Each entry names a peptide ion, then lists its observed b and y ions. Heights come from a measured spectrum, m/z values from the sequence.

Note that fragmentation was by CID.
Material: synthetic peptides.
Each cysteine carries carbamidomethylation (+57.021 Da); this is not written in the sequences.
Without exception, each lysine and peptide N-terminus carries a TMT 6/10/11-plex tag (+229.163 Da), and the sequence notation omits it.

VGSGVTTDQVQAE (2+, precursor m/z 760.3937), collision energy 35
329.24=225 <b_1>
347.16=150 <y_3>
386.26=25 <b_2>
446.22=100 <y_4>
473.29=100 <b_3>
530.31=125 <b_4>
574.28=75 <y_5>
629.38=600 <b_5>
689.31=225 <y_6>
730.43=999 <b_6>
790.36=125 <y_7>
831.48=225 <b_7>
891.41=250 <y_8>
946.50=150 <b_8>
1074.56=450 <b_9>
1173.63=750 <b_10>
1191.55=100 <y_12>
1301.69=200 <b_11>

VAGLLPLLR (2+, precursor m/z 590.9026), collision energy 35
175.12=110 <y_1>
288.20=40 <y_2>
329.24=480 <b_1>
400.28=240 <b_2>
401.29=40 <y_3>
457.30=120 <b_3>
498.34=250 <y_4>
570.38=480 <b_4>
611.42=80 <y_5>
683.47=999 <b_5>
724.51=100 <y_6>
780.52=30 <b_6>
781.53=420 <y_7>
852.57=999 <y_8>
893.60=310 <b_7>
1006.69=300 <b_8>

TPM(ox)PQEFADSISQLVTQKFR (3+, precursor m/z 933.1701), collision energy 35
331.22=285 <b_1>
575.31=143 <b_3>
768.46=999 <y_11++>
861.49=143 <y_13++>
908.55=285 <y_5>
999.55=143 <y_15++>
1007.62=285 <y_6>
1112.10=856 <y_17++>
1234.15=856 <y_19++>
1262.59=143 <b_9>
1335.79=143 <y_9>

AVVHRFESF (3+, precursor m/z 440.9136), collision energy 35
166.09=330 <y_1>
253.12=210 <y_2>
301.21=60 <b_1>
318.71=120 <b_4++>
343.17=10 <y_5++>
382.16=20 <y_3>
396.76=280 <b_5++>
400.28=220 <b_2>
411.70=240 <y_6++>
461.23=30 <y_7++>
470.29=80 <b_6++>
499.34=330 <b_3>
510.77=10 <y_8++>
529.23=30 <y_4>
534.81=819 <b_7++>
578.33=999 <b_8++>
636.40=10 <b_4>
685.33=210 <y_5>
822.39=80 <y_6>

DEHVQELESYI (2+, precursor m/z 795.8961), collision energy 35
295.17=16 <y_2>
345.20=48 <b_1>
419.72=97 <b_5++>
474.24=32 <b_2>
484.24=435 <b_6++>
511.24=16 <y_4>
540.78=322 <b_7++>
605.30=999 <b_8++>
611.30=113 <b_3>
624.32=32 <y_5>
648.82=774 <b_9++>
710.37=226 <b_4>
730.35=97 <b_10++>
753.37=16 <y_6>
838.43=161 <b_5>
881.43=32 <y_7>
967.47=161 <b_6>
1080.55=161 <b_7>
1209.59=81 <b_8>
1246.59=16 <y_10>
1296.63=16 <b_9>

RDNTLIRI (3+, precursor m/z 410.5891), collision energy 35
251.15=999 <b_2++>
358.70=333 <b_4++>
471.78=666 <b_6++>
514.37=333 <y_4>

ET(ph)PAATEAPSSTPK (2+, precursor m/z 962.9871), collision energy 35
359.21=40 <b_1>
376.28=20 <y_1>
473.33=160 <y_2>
540.23=200 <b_2>
574.38=20 <y_3>
661.41=30 <y_4>
708.32=50 <b_4>
748.44=10 <y_5>
779.35=80 <b_5>
845.49=240 <y_6>
916.53=150 <y_7>
1009.44=40 <b_7>
1045.57=50 <y_8>
1080.48=120 <b_8>
1146.62=120 <y_9>
1217.66=70 <y_10>
1385.75=999 <y_12>
1452.65=10 <b_12>

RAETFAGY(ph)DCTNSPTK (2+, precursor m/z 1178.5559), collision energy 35
376.28=100 <y_1>
386.27=70 <b_1>
457.31=50 <b_2>
477.32=20 <y_2>
574.38=450 <y_3>
586.35=190 <b_3>
603.28=10 <b_8++>
660.79=20 <b_9++>
661.41=280 <y_4>
687.40=30 <b_4>
740.81=20 <b_10++>
761.83=20 <y_11++>
775.45=70 <y_5>
791.33=40 <b_11++>
834.47=160 <b_5>
835.36=30 <y_12++>
876.50=70 <y_6>
885.88=20 <y_13++>
891.87=50 <b_13++>
905.50=220 <b_6>
962.53=70 <b_7>
985.92=30 <y_15++>
990.92=80 <b_15++>
1036.53=999 <y_7>
1151.56=160 <y_8>
1205.56=50 <b_8>
1320.58=929 <b_9>
1394.59=20 <y_9>
1451.61=90 <y_10>
1480.61=20 <b_10>
1522.64=150 <y_11>
1581.66=10 <b_11>
1669.71=10 <y_12>
1695.70=130 <b_12>
1770.76=120 <y_13>
1782.74=50 <b_13>
1879.79=10 <b_14>
1899.80=20 <y_14>
1970.84=90 <y_15>
1980.84=30 <b_15>

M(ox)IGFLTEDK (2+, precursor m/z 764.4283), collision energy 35
376.28=999 <y_1>
377.21=200 <b_1>
491.30=200 <y_2>
721.39=400 <y_4>
834.48=200 <y_5>
1037.55=200 <b_7>
1038.57=400 <y_7>
1151.65=400 <y_8>
1152.58=799 <b_8>